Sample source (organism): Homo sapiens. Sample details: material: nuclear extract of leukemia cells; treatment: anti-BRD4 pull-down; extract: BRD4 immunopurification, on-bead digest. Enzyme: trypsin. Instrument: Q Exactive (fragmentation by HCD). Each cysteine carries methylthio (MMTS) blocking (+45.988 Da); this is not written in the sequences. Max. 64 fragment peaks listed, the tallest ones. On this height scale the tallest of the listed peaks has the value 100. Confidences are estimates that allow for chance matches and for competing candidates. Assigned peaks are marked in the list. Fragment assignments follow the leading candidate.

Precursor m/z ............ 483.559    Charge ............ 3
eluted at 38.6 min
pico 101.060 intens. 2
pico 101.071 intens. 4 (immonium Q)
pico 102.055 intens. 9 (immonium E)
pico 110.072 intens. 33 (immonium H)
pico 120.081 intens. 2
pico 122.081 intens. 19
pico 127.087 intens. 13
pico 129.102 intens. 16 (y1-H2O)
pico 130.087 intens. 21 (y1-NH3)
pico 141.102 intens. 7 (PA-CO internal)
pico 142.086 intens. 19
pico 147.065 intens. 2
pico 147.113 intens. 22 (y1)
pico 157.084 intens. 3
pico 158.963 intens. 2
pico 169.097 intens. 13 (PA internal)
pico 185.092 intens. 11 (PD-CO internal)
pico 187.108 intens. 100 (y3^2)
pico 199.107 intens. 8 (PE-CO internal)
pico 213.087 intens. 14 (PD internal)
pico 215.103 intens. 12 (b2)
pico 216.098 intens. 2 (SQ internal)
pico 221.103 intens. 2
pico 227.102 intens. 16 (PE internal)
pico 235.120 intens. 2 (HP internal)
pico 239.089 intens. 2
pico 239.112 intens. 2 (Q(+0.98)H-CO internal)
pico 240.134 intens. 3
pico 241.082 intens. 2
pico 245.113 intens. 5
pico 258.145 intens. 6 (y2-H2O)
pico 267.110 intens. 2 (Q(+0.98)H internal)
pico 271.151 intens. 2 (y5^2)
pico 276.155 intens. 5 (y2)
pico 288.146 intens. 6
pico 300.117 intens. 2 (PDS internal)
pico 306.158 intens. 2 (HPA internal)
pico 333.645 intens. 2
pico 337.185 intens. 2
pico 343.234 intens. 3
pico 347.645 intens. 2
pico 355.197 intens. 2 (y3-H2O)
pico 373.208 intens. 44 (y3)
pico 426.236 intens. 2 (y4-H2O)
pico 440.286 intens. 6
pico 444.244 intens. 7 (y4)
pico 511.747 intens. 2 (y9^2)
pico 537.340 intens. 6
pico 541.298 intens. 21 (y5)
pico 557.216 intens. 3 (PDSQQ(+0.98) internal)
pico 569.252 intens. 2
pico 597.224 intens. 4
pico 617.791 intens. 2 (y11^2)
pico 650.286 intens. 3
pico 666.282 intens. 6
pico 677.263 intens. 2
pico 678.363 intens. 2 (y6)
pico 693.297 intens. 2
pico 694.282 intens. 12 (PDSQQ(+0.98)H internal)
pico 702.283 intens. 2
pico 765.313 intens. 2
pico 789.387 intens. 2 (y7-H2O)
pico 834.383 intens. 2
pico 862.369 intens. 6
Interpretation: DVPDSQQ(+0.98)HPAPEK - tentative; alternatively DVPDSQ(+0.98)QHPAPEK - tentative
Protein match: Bromodomain-containing protein 4 (BRD4, O60885)
Position in protein: 334-346
Precursor neutral mass: 1447.655 Da